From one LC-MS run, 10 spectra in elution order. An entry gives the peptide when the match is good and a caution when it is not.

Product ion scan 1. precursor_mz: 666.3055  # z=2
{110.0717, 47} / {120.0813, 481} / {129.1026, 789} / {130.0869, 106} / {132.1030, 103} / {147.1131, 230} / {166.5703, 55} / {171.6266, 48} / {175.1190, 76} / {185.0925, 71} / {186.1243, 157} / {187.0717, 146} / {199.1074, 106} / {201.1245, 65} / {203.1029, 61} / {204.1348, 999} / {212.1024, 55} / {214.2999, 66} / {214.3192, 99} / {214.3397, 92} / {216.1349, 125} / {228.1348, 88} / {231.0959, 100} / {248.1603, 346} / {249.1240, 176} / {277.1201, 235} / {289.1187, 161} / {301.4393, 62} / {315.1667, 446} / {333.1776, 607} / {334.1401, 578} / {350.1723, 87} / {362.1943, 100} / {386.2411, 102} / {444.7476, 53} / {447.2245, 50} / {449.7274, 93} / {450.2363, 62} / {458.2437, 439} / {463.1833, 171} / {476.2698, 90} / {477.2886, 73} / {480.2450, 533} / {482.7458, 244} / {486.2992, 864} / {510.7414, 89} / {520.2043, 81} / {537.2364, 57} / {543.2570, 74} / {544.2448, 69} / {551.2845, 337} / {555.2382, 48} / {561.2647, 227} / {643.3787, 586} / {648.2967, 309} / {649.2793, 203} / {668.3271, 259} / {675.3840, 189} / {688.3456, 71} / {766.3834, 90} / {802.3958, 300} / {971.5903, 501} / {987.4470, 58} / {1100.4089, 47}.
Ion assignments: none
Proposed sequence: no reliable match

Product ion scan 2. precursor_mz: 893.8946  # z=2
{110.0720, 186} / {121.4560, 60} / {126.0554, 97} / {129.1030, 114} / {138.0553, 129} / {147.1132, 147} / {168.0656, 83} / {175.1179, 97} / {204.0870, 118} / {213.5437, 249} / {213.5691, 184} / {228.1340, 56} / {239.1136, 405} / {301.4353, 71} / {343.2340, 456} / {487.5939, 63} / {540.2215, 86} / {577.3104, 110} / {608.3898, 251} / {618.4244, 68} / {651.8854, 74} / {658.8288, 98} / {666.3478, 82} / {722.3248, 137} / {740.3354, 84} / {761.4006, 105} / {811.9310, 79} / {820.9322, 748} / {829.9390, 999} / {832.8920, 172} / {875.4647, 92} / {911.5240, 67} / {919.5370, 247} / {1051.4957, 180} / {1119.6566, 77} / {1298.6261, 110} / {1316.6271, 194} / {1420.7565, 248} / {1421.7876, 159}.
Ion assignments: none
Proposed sequence: not identified

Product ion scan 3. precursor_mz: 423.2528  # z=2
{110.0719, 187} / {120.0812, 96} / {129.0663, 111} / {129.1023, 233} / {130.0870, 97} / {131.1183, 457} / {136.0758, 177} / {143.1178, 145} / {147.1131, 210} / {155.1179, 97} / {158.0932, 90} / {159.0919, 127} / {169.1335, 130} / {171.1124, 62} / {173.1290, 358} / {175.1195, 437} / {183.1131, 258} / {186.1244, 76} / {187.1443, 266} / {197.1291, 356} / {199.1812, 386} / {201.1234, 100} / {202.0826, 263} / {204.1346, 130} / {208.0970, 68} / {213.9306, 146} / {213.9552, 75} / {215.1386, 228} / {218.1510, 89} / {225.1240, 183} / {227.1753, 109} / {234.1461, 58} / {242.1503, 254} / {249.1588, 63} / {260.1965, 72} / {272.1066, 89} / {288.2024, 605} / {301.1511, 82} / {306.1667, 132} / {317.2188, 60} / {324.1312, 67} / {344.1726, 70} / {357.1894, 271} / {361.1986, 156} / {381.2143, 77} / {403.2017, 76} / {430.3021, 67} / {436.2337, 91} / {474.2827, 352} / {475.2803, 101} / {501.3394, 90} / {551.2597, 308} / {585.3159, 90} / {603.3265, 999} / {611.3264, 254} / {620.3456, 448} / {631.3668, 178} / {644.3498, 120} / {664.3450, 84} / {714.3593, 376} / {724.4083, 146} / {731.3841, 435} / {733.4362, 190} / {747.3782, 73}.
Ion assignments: none
Proposed sequence: unidentified

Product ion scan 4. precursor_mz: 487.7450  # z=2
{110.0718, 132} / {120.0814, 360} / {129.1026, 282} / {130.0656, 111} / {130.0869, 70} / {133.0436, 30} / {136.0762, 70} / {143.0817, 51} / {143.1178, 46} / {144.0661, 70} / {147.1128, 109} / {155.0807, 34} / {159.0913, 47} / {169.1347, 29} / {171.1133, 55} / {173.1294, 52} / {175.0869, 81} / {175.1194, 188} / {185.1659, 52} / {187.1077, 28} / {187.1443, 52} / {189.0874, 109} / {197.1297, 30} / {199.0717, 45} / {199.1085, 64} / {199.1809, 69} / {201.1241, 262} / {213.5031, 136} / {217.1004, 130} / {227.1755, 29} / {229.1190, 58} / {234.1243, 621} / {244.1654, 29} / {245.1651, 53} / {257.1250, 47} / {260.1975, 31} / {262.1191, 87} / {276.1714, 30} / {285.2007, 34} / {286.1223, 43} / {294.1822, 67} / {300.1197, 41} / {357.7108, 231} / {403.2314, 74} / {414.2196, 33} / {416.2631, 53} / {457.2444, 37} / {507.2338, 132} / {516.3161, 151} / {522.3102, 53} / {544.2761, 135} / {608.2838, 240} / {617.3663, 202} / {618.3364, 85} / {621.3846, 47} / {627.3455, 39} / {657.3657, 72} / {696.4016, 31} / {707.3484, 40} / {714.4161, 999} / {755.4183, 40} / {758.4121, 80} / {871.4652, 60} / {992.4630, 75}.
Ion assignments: y1 +K 147.1128 | y2 +F 294.1822 | y3 +Y 457.2444 | y4 +S 544.2761 | y5 +I 657.3657 | y6 +T 758.4121 | y1-H2O 129.1026 | y1-NH3 130.0869 | y2-H2O 276.1714 | b2-H2O 199.0717 | b3-H2O 300.1197 | a2 189.0874 | imm(F) 120.0814 | imm(Y) 136.0762
Proposed sequence: DTTISYFK
ID confidence: very strong
Also possible: n/a

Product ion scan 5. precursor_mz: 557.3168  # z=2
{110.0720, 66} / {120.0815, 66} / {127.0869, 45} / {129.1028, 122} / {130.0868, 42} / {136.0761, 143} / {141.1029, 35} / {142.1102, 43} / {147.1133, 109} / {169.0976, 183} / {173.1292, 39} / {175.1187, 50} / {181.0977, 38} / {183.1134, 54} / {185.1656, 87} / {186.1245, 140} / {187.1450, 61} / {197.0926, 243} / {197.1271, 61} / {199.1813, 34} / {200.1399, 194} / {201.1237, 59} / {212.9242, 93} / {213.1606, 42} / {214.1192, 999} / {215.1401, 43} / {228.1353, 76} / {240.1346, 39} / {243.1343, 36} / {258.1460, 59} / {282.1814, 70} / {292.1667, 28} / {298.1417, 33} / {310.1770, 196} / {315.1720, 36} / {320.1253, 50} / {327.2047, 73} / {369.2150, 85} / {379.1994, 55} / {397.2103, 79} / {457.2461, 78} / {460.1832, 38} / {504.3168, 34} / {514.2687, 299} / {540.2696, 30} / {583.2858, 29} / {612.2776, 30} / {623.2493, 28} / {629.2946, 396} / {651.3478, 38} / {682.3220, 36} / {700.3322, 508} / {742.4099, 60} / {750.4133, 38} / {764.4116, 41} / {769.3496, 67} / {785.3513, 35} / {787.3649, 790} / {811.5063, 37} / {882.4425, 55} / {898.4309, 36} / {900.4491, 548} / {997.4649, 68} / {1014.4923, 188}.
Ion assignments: y1 +K 147.1133 | b2 +KE 258.1460 | b4 +QA 457.2461 | b5 +G 514.2687 | y1-H2O 129.1028 | y1-NH3 130.0868 | b2-H2O 240.1346
Proposed sequence: KEQAGKPVEK
ID confidence: very weak
Also possible: n/a

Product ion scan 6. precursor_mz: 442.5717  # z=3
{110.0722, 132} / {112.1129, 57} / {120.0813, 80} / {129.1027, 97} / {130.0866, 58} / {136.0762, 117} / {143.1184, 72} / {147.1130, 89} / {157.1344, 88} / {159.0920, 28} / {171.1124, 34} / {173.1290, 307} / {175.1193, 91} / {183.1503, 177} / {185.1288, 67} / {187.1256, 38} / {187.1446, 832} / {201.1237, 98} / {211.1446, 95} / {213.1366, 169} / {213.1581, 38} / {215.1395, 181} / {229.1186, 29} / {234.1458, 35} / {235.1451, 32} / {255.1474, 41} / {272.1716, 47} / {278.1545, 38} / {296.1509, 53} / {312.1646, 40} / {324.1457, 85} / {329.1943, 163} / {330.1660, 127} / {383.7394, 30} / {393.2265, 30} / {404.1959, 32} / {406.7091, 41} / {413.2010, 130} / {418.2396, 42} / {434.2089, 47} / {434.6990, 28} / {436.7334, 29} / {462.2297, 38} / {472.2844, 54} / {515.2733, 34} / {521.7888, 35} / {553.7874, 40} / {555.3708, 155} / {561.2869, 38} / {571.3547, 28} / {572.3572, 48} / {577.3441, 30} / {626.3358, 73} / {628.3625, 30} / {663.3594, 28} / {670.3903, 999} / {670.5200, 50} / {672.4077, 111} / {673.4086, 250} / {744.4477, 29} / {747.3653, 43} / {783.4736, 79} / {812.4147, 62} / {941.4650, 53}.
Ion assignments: y1 +R 175.1193 | y4 +SGV 418.2396 | y5++ +H 278.1545 | y6 +A 626.3358 | y7 +W 812.4147 | y7++ 406.7091 | y8 +E 941.4650 | b2 +SL 201.1237 | y8-H2O++ 462.2297 | a2 173.1290 | imm(H) 110.0722 | imm(W) 159.0920
Proposed sequence: SLAIEWAHSGVR
ID confidence: strong
Also possible: n/a

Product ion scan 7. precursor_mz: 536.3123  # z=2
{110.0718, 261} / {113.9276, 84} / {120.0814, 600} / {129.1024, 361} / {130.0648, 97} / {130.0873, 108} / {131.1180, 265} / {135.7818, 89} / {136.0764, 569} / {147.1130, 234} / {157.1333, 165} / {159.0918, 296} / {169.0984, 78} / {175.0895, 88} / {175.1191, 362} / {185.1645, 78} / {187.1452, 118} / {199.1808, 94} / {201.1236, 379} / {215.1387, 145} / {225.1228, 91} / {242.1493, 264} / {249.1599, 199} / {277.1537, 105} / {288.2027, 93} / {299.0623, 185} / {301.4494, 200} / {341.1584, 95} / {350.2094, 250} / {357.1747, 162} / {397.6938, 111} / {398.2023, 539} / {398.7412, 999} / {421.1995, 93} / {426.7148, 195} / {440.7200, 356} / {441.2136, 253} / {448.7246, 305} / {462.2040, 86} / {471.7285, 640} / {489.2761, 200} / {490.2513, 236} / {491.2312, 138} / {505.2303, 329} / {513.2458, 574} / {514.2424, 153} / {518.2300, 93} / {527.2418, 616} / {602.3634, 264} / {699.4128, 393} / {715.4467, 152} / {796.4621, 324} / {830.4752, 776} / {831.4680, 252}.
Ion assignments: y1 +R 175.1191 | y2 +I 288.2027 | y4 +NS 489.2761 | y5 +I 602.3634 | y6 +L 715.4467 | y7 +D 830.4752 | b2 +LQ 242.1493 | b3 +D 357.1747 | b2-NH3 225.1228
Proposed sequence: LQDLINSIR
ID confidence: strong
Also possible: n/a

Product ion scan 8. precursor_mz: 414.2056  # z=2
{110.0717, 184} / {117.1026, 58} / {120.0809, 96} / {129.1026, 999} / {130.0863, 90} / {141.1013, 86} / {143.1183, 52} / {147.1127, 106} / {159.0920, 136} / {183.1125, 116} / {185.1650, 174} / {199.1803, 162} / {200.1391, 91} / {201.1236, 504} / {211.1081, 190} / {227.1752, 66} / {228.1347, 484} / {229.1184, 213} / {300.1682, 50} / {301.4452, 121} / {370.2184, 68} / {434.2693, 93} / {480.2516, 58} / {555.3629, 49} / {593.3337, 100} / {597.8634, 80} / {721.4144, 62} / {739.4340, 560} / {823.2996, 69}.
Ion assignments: none
Proposed sequence: unknown

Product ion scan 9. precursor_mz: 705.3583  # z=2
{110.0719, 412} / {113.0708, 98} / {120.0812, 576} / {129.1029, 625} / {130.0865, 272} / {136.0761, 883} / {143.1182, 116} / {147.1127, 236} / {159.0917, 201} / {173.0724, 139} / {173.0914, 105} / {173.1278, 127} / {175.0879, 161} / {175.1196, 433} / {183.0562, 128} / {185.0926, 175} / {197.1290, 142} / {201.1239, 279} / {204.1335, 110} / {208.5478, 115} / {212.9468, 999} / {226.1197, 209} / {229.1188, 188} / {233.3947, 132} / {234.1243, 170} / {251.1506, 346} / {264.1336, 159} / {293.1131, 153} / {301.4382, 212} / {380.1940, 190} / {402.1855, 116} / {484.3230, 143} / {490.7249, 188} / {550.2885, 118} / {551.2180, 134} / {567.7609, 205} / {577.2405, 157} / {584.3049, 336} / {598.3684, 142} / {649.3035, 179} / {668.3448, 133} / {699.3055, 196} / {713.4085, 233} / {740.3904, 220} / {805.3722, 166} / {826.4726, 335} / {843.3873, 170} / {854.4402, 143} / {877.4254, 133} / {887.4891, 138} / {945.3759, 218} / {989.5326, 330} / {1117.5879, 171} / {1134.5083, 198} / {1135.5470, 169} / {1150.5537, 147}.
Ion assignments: y1 +R 175.1196 | y4 +PLV 484.3230 | y5 +N 598.3684 | y7 +LD 826.4726 | y8 +Y 989.5326 | y9 +Q 1117.5879 | b2 +YE 293.1131 | y9-H2O++ 550.2885 | imm(Y) 136.0761
Proposed sequence: YEQYLDNPLVR
ID confidence: strong
Also possible: n/a

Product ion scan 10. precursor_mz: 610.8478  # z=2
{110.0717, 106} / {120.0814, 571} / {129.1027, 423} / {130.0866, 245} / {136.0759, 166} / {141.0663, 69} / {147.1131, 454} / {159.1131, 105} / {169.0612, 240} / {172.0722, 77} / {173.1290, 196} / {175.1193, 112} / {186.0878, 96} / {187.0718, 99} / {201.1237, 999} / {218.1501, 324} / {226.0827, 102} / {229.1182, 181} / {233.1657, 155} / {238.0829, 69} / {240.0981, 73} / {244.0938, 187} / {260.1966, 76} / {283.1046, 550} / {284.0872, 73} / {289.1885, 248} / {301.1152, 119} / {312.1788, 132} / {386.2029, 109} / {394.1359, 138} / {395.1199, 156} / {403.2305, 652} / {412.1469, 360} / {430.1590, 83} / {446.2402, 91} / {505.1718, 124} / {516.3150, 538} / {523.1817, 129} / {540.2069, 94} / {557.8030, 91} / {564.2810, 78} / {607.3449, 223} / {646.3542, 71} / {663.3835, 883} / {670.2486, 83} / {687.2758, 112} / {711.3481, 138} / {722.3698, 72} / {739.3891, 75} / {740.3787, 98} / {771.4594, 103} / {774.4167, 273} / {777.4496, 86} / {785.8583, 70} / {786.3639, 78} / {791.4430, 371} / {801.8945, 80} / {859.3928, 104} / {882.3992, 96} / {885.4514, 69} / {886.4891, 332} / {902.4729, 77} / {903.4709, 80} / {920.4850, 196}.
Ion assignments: y1 +K 147.1131 | y2 +L 260.1966 | y6 777.4496 | b2 +SL 201.1237 | y1-H2O 129.1027 | y1-NH3 130.0866 | y5-H2O 646.3542 | a2 173.1290 | imm(F) 120.0814
Proposed sequence: SLDKLEQFLK
ID confidence: weak
Also possible: n/a

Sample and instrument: Source organism: Danio rerio. The enzyme used for digestion was trypsin. Acquisition details: instrument Q Exactive HF, fragmentation HCD.